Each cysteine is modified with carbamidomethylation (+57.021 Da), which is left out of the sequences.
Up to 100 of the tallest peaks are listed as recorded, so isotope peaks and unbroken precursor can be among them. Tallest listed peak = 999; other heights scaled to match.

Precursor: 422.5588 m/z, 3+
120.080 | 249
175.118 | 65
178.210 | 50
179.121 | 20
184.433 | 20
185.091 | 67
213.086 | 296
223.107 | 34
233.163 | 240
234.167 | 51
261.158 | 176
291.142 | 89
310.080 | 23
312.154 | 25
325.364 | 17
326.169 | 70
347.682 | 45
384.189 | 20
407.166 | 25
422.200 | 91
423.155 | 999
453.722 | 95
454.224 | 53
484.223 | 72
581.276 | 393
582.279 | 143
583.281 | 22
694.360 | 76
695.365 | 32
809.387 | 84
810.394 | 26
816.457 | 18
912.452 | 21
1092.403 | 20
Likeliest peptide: FLVPDLPGHDR
Probability correct: 0.99
Lower-ranked matches: -
Monoisotopic mass: 1264.6564 Da
Precursor mass error: -1.5 ppm
Share of listed intensity explained: 64%
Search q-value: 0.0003
Protein match: Alpha/beta hydrolase fold protein (MSMEI_3980, I7FP13)
Location: 51-61
Organism: Mycolicibacterium smegmatis
Measured neutral mass: 1264.655 Da
Order taken from the database: F1-L2, G8-D10
Fragment annotation:
y1: 175.118
y4: 484.223
y5: 581.276
y5^2+: 291.142
y6: 694.360
y6^2+: 347.682
y7: 809.387
y8^2+: 453.722
b2: 261.158
a2: 233.163
internal PD-28: 185.091
internal PD: 213.086
internal VPD: 312.154
internal PDL: 326.169
internal PGHD: 407.166
immonium F: 120.080
a2 M+1: 234.167
y8^2+ M+1: 454.224
y5 M+1: 582.279
y5 M+2: 583.281
y6 M+1: 695.365
y7 M+1: 810.394

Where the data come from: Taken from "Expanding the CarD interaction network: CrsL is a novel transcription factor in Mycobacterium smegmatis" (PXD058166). The sample was sourced from Mycolicibacterium smegmatis. Sample conditions: material: cells; genotype: wild type (untagged); time: stationary phase (24 h); medium: Middlebrook 7H9 with 0.2% glycerol and 0.05% Tween 80; extract: anti-FLAG immunoprecipitation eluate. The peptides come from proteins digested with trypsin. The fragmentation method was HCD, and the measurements were made on Orbitrap Fusion Lumos.